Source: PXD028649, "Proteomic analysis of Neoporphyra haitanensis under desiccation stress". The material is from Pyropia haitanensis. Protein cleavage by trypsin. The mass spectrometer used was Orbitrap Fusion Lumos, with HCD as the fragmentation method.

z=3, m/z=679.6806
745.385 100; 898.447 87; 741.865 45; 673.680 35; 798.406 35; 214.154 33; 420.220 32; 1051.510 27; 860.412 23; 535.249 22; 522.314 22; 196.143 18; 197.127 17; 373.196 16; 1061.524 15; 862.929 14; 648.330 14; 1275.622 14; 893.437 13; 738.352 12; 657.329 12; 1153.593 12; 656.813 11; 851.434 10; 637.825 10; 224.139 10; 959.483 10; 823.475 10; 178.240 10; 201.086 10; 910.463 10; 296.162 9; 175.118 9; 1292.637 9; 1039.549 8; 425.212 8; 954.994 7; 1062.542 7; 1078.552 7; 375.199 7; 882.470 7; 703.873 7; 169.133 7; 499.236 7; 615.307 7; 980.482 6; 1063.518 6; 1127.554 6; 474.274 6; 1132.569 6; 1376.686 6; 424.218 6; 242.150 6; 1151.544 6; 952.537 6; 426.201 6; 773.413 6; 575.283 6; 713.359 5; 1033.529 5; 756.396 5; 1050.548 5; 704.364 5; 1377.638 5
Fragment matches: no assignments
Ranking: none found
Precursor neutral mass: 2036.020 Da